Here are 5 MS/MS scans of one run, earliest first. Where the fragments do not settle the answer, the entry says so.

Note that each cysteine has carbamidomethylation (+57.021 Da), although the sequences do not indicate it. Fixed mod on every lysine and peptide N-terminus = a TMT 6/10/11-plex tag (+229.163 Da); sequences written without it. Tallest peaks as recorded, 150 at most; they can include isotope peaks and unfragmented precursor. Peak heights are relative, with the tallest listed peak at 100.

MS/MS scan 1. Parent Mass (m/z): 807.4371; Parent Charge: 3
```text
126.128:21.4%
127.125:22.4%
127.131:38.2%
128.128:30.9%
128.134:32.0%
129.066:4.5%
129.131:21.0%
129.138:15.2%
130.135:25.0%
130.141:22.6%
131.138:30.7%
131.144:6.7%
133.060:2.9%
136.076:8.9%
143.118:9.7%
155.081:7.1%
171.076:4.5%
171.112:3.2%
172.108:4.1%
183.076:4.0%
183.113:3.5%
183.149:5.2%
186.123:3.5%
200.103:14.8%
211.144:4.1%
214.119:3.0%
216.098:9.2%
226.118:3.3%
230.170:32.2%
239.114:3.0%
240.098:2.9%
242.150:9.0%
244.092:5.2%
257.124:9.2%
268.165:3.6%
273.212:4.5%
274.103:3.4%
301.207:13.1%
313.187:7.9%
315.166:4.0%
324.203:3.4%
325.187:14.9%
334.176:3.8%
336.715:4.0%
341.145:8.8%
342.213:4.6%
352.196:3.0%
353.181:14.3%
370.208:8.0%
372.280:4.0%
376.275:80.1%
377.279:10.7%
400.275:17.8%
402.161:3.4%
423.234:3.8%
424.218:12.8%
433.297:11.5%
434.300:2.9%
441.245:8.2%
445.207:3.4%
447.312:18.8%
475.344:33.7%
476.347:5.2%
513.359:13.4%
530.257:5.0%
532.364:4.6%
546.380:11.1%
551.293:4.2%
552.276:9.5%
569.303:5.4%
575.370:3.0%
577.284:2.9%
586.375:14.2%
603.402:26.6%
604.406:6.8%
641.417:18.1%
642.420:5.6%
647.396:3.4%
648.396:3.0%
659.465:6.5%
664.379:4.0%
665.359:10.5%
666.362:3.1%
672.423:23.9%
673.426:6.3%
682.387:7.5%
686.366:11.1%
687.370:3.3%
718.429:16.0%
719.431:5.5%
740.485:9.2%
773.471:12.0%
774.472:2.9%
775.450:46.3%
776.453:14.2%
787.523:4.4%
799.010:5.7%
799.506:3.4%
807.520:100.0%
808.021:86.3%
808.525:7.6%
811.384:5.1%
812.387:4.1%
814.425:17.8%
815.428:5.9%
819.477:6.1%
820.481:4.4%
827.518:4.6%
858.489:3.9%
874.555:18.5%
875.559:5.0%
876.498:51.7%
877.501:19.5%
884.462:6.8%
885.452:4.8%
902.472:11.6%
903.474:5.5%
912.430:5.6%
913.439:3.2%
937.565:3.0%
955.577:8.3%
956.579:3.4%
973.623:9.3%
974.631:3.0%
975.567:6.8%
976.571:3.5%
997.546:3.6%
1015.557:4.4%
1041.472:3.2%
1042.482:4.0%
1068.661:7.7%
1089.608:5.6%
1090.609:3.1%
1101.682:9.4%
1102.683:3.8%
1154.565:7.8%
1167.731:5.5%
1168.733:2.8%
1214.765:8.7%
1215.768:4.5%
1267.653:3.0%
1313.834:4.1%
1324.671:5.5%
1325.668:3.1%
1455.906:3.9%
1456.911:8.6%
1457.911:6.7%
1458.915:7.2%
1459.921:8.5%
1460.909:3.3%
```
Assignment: no reliable match
A peptide near this m/z would explain some peaks: VNAGDQPGADLGPLITPQAK, 3+, precursor 807.46. Ions: y1 376.275, y2 447.312, y3 575.370, y4 672.423, b5 686.366, y5 773.471, b6 814.425, b10 1154.565, b11 1267.653, b12 1324.671

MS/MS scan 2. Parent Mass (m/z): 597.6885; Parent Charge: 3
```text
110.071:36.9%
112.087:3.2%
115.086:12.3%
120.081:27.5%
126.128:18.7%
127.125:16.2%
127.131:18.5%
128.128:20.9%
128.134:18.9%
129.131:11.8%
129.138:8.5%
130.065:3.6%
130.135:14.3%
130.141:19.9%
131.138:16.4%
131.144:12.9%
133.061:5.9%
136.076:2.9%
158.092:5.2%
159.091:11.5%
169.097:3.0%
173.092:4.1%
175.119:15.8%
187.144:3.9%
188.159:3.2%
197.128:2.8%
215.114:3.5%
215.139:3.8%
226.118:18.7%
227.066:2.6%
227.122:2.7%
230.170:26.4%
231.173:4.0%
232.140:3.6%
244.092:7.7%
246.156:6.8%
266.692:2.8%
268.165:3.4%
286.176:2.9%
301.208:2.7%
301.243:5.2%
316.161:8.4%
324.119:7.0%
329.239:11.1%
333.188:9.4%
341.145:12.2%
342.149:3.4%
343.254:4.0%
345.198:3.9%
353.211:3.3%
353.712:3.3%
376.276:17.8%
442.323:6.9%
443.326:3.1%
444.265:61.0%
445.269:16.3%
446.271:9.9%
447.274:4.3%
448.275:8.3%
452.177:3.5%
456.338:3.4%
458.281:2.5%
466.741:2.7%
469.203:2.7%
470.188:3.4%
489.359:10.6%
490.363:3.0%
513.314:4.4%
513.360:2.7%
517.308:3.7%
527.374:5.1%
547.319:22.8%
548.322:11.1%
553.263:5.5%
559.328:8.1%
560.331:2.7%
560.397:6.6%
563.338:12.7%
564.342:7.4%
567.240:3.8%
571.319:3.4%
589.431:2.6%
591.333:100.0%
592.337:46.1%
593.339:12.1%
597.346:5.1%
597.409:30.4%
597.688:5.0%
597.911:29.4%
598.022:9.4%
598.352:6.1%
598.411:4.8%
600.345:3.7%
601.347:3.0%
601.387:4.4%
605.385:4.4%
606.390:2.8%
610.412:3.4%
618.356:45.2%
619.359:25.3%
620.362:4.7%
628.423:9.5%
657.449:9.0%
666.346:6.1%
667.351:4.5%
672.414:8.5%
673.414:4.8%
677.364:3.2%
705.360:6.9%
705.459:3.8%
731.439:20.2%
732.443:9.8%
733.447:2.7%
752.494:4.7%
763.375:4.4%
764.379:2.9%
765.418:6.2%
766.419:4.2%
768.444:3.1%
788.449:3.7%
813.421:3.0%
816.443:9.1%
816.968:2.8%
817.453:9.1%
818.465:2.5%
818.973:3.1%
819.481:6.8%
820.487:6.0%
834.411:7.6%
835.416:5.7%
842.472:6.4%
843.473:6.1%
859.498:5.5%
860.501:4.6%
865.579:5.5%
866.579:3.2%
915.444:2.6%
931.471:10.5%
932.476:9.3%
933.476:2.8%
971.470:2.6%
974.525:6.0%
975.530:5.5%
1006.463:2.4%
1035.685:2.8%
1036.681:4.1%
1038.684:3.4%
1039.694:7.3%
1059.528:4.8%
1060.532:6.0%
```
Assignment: not identified
A peptide near this m/z would explain some peaks: VDFPQDQLATLTGR, 3+, precursor 597.33. Ions: y1 175.119, y2 232.140, y3 333.188, b2 444.265, y4 446.271, y5 547.319, b3 591.333, y6 618.356, y7 731.439, b5 816.443, y8 859.498, b6 931.471, y9 974.525, b7 1059.528

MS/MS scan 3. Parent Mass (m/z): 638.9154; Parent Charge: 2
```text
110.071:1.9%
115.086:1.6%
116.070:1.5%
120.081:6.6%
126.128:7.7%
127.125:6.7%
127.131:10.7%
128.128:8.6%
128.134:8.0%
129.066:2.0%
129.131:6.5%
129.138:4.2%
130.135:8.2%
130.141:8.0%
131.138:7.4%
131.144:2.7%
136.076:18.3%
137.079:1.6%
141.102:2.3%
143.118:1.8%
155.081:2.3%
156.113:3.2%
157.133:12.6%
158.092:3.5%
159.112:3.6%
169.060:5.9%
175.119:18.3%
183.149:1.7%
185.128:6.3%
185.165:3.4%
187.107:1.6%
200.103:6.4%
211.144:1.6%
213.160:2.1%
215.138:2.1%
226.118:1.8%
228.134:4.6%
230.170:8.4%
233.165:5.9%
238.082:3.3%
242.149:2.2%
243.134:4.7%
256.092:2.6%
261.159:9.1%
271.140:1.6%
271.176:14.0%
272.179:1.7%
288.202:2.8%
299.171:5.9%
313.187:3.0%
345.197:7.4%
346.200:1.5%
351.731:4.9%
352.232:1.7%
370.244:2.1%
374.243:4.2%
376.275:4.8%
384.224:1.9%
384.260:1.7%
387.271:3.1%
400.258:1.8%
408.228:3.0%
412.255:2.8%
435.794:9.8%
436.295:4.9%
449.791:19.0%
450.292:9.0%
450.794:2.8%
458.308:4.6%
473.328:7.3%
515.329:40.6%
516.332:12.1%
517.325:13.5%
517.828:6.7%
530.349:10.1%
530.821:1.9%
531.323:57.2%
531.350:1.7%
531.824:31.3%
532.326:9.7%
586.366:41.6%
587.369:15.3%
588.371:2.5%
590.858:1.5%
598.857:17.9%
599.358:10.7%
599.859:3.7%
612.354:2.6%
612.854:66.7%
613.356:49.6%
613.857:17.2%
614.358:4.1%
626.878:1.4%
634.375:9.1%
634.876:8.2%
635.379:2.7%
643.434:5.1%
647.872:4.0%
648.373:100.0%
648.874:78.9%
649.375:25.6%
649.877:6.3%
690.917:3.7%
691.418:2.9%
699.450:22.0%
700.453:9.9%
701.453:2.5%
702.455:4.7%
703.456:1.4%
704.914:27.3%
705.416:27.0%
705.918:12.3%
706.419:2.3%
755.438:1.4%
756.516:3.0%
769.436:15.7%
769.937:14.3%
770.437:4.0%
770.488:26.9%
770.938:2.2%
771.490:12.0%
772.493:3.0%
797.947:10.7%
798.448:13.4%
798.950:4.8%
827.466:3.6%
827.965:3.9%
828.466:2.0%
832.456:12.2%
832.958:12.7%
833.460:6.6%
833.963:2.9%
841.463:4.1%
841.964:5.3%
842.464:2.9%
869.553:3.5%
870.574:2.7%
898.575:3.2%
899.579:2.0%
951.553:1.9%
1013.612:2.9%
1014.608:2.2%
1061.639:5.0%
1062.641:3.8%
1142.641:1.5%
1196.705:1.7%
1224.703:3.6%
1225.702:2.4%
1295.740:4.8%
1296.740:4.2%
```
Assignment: unidentified
A peptide near this m/z would explain some peaks: DKPVYYALEGSVAIAGAVIR, 4+, precursor 638.37. Ions: y1 175.119, y2 288.202, y3 387.271, y4 458.308, y5 515.329, y6 586.366, y7 699.450, b2 702.455, y8 770.488, y9 869.553, b4 898.575, y11 1013.612, b5 1061.639, b6 1224.703, b7 1295.740

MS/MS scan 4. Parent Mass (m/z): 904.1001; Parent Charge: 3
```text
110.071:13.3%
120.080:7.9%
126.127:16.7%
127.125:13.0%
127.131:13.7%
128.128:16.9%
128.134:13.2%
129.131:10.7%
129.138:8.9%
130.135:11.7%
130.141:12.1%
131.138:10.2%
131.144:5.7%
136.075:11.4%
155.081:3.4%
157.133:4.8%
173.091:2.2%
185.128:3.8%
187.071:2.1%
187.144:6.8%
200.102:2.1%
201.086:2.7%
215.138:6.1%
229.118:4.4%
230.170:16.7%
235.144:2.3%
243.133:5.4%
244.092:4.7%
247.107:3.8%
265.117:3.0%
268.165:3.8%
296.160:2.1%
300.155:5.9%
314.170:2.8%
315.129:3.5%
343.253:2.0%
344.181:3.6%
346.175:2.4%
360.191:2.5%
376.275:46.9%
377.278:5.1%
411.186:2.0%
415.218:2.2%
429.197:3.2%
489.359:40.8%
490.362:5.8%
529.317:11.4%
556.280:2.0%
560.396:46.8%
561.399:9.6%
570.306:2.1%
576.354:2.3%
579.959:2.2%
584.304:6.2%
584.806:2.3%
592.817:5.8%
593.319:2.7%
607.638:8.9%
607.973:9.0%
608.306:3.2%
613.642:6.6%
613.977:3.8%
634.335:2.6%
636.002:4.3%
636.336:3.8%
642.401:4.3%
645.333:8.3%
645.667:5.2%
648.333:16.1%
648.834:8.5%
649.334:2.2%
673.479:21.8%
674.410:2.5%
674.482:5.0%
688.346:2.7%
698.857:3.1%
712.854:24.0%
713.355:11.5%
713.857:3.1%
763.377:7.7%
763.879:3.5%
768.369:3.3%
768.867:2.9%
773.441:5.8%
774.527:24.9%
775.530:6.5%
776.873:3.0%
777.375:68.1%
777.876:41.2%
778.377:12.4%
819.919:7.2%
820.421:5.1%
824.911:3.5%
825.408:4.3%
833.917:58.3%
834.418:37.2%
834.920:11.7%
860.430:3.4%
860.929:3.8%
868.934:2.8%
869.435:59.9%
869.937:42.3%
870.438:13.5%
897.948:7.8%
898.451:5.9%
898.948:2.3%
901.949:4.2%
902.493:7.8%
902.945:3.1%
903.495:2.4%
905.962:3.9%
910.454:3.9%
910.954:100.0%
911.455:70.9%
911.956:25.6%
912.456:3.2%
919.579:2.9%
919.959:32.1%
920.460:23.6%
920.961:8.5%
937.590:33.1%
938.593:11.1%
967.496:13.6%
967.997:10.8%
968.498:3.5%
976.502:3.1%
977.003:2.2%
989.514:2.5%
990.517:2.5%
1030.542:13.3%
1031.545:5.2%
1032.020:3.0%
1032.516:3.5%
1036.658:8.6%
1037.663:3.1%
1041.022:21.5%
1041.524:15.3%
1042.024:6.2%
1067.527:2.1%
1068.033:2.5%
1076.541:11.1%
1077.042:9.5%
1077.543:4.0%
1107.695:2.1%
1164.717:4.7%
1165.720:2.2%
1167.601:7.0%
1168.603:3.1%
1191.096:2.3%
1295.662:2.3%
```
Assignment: no reliable match

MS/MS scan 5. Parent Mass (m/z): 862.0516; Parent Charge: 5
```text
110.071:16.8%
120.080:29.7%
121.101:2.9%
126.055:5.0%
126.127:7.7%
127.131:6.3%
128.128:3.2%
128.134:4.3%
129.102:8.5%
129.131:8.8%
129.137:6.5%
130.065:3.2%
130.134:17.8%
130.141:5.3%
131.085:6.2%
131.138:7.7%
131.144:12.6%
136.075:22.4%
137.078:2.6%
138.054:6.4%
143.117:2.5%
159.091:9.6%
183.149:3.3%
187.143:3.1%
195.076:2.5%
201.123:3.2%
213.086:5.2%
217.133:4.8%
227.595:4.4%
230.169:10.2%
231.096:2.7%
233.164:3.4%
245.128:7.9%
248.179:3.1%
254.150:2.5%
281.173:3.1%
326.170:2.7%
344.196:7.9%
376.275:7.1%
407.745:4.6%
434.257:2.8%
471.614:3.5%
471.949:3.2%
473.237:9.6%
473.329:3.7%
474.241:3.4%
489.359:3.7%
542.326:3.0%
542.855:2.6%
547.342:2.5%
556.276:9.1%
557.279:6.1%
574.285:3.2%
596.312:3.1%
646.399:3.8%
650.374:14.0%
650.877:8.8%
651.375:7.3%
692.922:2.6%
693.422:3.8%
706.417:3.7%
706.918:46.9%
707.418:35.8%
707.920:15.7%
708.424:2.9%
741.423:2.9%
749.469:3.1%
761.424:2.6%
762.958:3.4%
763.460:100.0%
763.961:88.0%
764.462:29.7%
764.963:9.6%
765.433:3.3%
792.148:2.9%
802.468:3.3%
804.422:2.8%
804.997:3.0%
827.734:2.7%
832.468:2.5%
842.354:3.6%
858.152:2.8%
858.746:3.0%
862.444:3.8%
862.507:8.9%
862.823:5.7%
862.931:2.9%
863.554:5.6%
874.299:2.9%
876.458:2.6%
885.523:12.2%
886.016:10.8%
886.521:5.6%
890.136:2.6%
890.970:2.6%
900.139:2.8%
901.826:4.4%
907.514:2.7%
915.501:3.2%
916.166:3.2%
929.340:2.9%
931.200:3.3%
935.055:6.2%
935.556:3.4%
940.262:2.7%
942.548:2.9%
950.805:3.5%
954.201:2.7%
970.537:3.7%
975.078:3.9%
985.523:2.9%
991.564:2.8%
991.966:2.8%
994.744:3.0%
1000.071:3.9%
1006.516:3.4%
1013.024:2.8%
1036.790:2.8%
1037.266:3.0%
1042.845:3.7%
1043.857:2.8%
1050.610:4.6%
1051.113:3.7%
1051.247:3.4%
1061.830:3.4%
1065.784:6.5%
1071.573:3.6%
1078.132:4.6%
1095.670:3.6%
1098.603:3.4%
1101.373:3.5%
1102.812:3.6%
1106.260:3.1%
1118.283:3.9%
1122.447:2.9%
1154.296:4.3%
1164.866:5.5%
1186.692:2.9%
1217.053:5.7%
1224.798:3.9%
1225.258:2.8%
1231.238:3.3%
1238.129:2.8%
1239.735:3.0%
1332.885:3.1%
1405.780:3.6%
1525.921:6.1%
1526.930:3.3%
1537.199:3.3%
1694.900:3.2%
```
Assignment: unidentified

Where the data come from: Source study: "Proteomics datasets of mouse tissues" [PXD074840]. Taxonomy: Mus musculus. Sample conditions: strain: C57BL/6N; sex: male and female mixed in TMT set. The digesting enzyme was trypsin. MS instrument: Orbitrap Exploris 240 | fragmentation: HCD.